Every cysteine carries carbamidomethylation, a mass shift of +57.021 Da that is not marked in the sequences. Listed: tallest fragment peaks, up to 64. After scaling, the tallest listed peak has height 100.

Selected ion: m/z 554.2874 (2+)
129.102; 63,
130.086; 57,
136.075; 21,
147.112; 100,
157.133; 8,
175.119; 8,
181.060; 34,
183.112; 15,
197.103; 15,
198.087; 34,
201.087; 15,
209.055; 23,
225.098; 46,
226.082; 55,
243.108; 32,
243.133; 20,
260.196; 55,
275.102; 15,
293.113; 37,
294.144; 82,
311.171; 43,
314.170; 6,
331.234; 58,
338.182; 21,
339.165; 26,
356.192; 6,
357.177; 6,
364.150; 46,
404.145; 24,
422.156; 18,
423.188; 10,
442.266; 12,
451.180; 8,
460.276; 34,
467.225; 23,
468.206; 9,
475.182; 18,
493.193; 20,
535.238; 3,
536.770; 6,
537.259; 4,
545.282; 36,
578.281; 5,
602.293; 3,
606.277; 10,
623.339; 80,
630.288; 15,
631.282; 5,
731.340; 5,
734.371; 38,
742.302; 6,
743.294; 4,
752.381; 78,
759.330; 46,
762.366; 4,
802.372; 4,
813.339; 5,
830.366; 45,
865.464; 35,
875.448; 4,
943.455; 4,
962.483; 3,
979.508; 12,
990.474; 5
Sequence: QNIEYEALK, secure, 99%
Precursor mass error: -0.5 ppm
Share of listed intensity explained: 77%
Cleavages seen: 8 of 8
Protein's organism: Homo sapiens
Order taken from the database: none
Matched peaks: 147.112: y1 +K | 260.196: y2 +L | 331.234: y3 +A | 460.276: y4 +E | 623.339: y5 +Y | 752.381: y6 +E | 865.464: y7 +I | 979.508: y8 +N | 243.108: b2 +QN | 356.192: b3 +I | 129.102: y1-H2O | 130.086: y1-NH3 | 442.266: y4-H2O | 734.371: y6-H2O | 962.483: y8-NH3 | 225.098: b2-H2O | 226.082: b2-NH3 | 338.182: b3-H2O | 339.165: b3-NH3 | 467.225: b4-H2O | 468.206: b4-NH3 | 630.288: b5-H2O | 759.330: b6-H2O | 830.366: b7-H2O | 943.455: b8-H2O | 545.282: p-H2O++ | 201.087: internal EA | 243.133: internal IE | 275.102: internal EY-H2O | 293.113: internal EY | 314.170: internal EAL | 357.177: internal NIE | 364.150: internal YEA | 404.145: internal EYE-H2O | 422.156: internal EYE | 493.193: internal EYEA | 535.238: internal IEYE | 136.075: imm Y

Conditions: The study covers Homo sapiens and Mus musculus. Enzymatic digestion was performed using trypsin. The mass spectrometer used for acquisition was Orbitrap Exploris 480.